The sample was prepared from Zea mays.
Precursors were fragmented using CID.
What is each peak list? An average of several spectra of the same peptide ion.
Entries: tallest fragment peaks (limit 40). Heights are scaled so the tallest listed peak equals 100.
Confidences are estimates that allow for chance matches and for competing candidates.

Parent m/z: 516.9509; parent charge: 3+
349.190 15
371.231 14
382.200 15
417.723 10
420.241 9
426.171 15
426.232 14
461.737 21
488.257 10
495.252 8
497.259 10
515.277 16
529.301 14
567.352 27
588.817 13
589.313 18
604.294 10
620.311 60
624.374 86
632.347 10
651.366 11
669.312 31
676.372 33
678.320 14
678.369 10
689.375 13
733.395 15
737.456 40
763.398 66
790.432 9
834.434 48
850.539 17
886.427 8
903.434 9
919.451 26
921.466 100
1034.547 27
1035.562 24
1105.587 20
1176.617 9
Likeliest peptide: TASIAAISASFERPK
Probability: 99%
Not ruled out: -
PTMs: none
Formula: C68H113N19O22
Bonds covered: 8 of 14
Order not shown by the fragments: T1-I4, E12-K15
Annotated peaks: y4+ at 529.301 | y5+ at 676.372 | y6+ at 763.398 | y6++ at 382.200 | y7+ at 834.434 | y7++ at 417.723 | y8+ at 921.466 | y9+ at 1034.547 | y10+ at 1105.587 | y11+ at 1176.617 | y11++ at 588.817 | b6+ at 515.277 | b5-H2O+ at 426.232 | b6-H2O+ at 497.259 | y9+ 13C at 1035.562